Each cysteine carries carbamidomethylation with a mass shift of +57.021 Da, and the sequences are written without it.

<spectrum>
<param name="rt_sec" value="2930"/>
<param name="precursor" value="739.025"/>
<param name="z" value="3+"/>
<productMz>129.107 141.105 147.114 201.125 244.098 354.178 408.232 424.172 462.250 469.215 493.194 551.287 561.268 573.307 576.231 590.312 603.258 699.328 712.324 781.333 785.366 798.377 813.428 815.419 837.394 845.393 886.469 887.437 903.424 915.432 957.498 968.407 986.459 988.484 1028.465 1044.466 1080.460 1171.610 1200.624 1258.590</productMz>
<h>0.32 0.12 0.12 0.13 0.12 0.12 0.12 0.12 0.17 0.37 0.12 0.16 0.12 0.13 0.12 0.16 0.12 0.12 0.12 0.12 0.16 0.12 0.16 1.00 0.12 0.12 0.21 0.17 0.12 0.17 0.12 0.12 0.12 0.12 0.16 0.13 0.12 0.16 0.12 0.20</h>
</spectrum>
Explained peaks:
147.114  y1
462.250  y4
590.312  y5
815.419  y7
886.469  y8
957.498  y9
1171.610  y11
603.258  b6
915.432  b9
1044.466  b10
1258.590  b12
887.437  a9
354.178  PQQ internal
First choice: AQMSGQVNVEVDAAPQQDLSK
Estimated confidence: high, 90%
PTMs: none
Chemical formula: C91H151N27O35S
Theoretical neutral mass: 2214.0587 Da
Backbone bonds with an ion: 9 of 20
Residues whose order the peaks leave open: A1-Q6, V7-V9, V11-D12, P15-Q16, D18-S20

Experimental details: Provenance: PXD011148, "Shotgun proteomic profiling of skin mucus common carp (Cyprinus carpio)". Sample: Cyprinus carpio. The sample: material: skin mucus; treatment: Ichthyophthirius multifiliis exposure by cohabitation; time: 9 days post-exposure; group: exposed 9 days. The peptides come from proteins digested with trypsin. The instrument used was TripleTOF 5600.